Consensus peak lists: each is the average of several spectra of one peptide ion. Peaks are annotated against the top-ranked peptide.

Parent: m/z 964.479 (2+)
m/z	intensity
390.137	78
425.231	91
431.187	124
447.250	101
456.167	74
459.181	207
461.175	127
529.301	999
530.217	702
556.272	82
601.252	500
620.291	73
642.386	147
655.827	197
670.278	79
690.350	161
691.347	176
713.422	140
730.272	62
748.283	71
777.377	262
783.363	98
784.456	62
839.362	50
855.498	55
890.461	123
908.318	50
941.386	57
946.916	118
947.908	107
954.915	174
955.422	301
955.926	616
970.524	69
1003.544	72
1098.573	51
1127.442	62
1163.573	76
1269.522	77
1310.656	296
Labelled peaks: PDGAD internal 456.167, b4-NH3 459.181, y5 529.301, b5-NH3 530.217, b6-NH3 601.252, y6 642.386, y14(2+) 655.827, y15(2+) 691.347, y7 713.422, y8 784.456, y9 855.498, b10-NH3 941.386, y10 970.524, y12 1098.573, b12-NH3 1127.442, b14-NH3 1269.522, y14 1310.656
Interpretation: QPSYAAPDGADAAAIPVASR [probable, 90%]
Mods: none
Matched intensity: 56%
Bonds covered: 9 of 19
Order not fixed by the main ion series: Q1-A5, P7-D8, G9-A10, P16-R20

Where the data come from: Organism: Zea mays. For these spectra the fragmentation method was CID.